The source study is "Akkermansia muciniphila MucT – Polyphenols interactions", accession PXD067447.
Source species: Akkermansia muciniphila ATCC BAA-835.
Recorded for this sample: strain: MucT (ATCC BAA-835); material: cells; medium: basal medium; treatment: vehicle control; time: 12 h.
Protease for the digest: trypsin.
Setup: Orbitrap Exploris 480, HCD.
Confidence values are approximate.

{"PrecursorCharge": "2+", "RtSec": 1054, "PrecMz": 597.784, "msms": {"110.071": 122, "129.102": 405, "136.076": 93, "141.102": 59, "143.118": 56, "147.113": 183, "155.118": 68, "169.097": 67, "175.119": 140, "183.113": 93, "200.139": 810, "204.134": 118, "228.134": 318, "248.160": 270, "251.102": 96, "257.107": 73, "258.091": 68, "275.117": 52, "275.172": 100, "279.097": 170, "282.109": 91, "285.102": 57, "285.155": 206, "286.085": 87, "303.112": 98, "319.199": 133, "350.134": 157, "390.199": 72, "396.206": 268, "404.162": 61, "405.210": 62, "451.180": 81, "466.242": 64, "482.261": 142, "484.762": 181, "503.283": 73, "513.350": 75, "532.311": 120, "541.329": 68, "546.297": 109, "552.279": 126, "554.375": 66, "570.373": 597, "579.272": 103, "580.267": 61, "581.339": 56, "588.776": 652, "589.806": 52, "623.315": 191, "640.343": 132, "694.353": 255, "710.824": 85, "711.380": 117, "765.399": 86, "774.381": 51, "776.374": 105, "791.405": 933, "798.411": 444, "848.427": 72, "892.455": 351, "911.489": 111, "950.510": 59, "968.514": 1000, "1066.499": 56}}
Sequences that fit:
1) QC[Propionamide]TPAAFTER (0.90)
PTMs: propionamide on C2
Calculated mass: 1193.5499 Da
Share of listed intensity explained: 30%
Source protein: tRNA modification GTPase MnmE (mnmE, B2UPK5)
Protein positions: 36-45
Neutral mass: 1193.553 Da
Order not shown by the fragments: T8-E9
Peak identities: y1 at 175.119; a2 at 275.117; b2-H2O at 285.102; b2-NH3 at 286.085; b2 at 303.112; y7 2+ at 396.206; b3 at 404.162; y3 at 405.210; y4 at 552.279; p-H2O 2+ at 588.776; y5 at 623.315; y6 at 694.353; y7-NH3 at 774.381; y7 at 791.405; y8 at 892.455; y9 at 1066.499